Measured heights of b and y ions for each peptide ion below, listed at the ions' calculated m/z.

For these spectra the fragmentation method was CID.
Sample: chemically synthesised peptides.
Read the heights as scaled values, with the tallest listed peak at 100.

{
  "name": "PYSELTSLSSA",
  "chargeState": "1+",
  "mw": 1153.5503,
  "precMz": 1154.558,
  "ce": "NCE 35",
  "masses": [348.155,377.203,464.235,477.198,565.283,590.282,678.367,691.330,778.362,891.446,894.441,978.478,1057.505,1065.510],
  "heights": [8,6,4,23,8,50,10,67,50,100,12,58,6,50],
  "ion": ["b3","y4","y5","b4","y6","b5","y7","b6","b7","b8","y9","b9","y10","b10"]
}

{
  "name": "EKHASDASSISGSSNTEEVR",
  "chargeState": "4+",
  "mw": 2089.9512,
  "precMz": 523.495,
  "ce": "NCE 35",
  "masses": [274.187,317.164,374.185,403.230,413.688,419.862,457.204,486.887,513.746,532.273,533.244,557.262,563.583,585.773,606.598,629.289,633.320,639.620,668.300,672.805,729.826,747.363,780.350],
  "heights": [29,29,14,57,29,29,14,43,57,71,29,100,29,14,29,43,43,43,14,43,57,14,14],
  "ion": ["y2","y5 2+","y6 2+","y3","b8 2+","b13 3+","b9 2+","b15 3+","b10 2+","y4","y10 2+","b11 2+","b17 3+","b12 2+","b18 3+","b13 2+","y5","b19 3+","b6","b14 2+","b15 2+","y6","b16 2+"]
}

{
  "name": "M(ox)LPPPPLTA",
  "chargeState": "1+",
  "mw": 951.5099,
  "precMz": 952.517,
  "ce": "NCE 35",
  "masses": [498.292,595.345,692.398,762.422,863.470],
  "heights": [7,5,100,2,8],
  "ion": ["y5","y6","y7","b7","b8"]
}

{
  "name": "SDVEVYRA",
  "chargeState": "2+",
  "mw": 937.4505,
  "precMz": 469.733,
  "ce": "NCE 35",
  "masses": [203.066,246.156,302.135,368.703,409.219,425.209,431.177,508.288,530.246,637.330,693.309,736.399,849.410],
  "heights": [21,13,35,54,68,100,36,72,39,100,8,44,3],
  "ion": ["b2","y2","b3","y6 2+","y3","b7 2+","b4","y4","b5","y5","b6","y6","b7"]
}

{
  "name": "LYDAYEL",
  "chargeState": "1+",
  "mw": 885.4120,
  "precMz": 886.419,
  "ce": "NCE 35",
  "masses": [277.155,392.182,424.208,463.219,495.245,610.272,626.282,755.325,773.335],
  "heights": [2,12,5,29,4,6,60,100,2],
  "ion": ["b2","b3","y3","b4","y4","y5","b5","b6","y6"]
}

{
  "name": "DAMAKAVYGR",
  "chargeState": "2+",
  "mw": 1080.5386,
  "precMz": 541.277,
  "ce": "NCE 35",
  "masses": [175.119,187.071,232.140,318.112,344.178,347.206,382.724,389.149,395.204,448.245,454.221,483.763,494.272,517.244,565.309,588.281,687.349,693.404,764.441,850.413,895.482,907.434],
  "heights": [4,4,4,29,1,8,10,19,21,44,2,70,32,5,100,12,8,57,39,4,5,2],
  "ion": ["y1","b2","y2","b3","b7 2+","y6 2+","y7 2+","b4","y3","y8 2+","b9 2+","y9 2+","y4","b5","y5","b6","b7","y6","y7","b8","y8","b9"]
}

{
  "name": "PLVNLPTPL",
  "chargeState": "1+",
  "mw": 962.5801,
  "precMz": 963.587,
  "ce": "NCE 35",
  "masses": [310.213,424.255,427.255,537.340,540.339,634.392,654.382,735.440,753.451,832.493,866.535],
  "heights": [6,14,20,100,11,2,8,47,4,9,3],
  "ion": ["b3","b4","y4","b5","y5","b6","y6","b7","y7","b8","y8"]
}